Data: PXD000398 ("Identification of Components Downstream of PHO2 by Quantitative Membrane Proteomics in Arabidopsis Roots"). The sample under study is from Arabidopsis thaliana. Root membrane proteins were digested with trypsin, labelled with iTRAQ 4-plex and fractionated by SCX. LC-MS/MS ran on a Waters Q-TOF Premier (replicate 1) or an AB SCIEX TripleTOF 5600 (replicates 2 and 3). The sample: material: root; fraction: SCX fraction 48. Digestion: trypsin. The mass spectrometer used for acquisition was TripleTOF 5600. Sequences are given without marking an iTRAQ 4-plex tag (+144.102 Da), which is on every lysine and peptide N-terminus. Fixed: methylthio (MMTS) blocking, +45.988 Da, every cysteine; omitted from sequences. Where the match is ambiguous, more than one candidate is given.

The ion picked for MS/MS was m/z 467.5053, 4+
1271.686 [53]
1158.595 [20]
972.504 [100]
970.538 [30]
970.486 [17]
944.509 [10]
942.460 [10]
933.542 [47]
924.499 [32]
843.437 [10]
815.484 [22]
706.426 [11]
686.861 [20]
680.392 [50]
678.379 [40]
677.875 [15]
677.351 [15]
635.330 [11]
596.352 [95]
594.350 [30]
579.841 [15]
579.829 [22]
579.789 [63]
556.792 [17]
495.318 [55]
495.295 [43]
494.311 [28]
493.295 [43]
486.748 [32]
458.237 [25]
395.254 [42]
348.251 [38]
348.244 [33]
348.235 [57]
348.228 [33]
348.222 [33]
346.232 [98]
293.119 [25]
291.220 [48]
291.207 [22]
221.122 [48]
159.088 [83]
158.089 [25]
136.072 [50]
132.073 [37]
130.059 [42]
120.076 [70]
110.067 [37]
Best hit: LHLGDYEWLTFGK
Est. probability: 99%
Modified residues: only the fixed ones
Precursor mass error: +0.1 ppm
Intensity explained: 31%
Precursor neutral mass: 1865.992 Da
Fragment ions: 291.220 -> y1 | 348.235 -> y2 | 395.254 -> b2 | 486.748 -> b7^2+ | 495.295 -> y3 | 579.789 -> b8^2+ | 596.352 -> y4 | 680.392 -> b5 | 686.861 -> b10^2+ | 843.437 -> b6 | 972.504 -> b7